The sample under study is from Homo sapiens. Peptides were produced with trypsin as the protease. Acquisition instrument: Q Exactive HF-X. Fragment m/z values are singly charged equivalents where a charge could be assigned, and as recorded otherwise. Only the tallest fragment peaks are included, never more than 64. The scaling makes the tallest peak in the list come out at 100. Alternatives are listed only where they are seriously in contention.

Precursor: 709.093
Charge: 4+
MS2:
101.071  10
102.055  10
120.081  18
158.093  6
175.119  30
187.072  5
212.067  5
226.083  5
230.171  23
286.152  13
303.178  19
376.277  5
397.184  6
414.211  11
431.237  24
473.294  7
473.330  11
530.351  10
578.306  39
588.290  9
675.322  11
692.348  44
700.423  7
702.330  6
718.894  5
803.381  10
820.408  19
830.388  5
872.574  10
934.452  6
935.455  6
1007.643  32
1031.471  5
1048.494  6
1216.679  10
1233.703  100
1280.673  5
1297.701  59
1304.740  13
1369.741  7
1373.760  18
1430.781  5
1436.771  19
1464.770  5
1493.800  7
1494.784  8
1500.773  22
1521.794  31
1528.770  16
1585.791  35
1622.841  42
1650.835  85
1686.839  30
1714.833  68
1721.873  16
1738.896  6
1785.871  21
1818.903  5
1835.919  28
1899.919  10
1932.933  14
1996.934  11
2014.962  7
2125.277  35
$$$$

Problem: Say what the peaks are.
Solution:
m/z 175.12: y(1)
m/z 303.18: y(2)
m/z 431.24: y(3)
m/z 578.31: y(4)
m/z 692.35: y(5)
m/z 820.41: y(6)
m/z 934.45: y(7)
m/z 1048.49: y(8)
m/z 872.57: b(3)
m/z 1297.70: b(6)
m/z 1528.77: b(8)
m/z 1585.79: b(9)
m/z 1714.83: b(10)
m/z 1785.87: b(11)
m/z 1899.92: b(12)
m/z 158.09: y(1)-NH3
m/z 286.15: y(2)-NH3
m/z 414.21: y(3)-NH3
m/z 675.32: y(5)-NH3
m/z 803.38: y(6)-NH3
m/z 1031.47: y(8)-NH3
m/z 1233.70: b(6)-CH4SO
m/z 1280.67: b(6)-NH3
m/z 1304.74: b(7)-CH4SO
m/z 1464.77: b(8)-CH4SO
m/z 1521.79: b(9)-CH4SO
m/z 1650.84: b(10)-CH4SO
m/z 1721.87: b(11)-CH4SO
m/z 1835.92: b(12)-CH4SO
m/z 1996.93: b(13)-NH3
m/z 1500.77: a(8)
m/z 1686.84: a(10)
m/z 187.07: internal-DA
m/z 101.07: imm(Q)
m/z 102.06: imm(E)
m/z 120.08: imm(F)
m/z 230.17: whole tag
m/z 935.46: y(7) iso1

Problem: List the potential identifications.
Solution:
1) [TMT6plex]-RK[TMT6plex]EYM[Oxidation]DAC[Carbamidomethyl]GEANNQNFQQR | almost certain

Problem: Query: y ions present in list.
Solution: y1, y2, y3, y4, y5, y6, y7 and y8.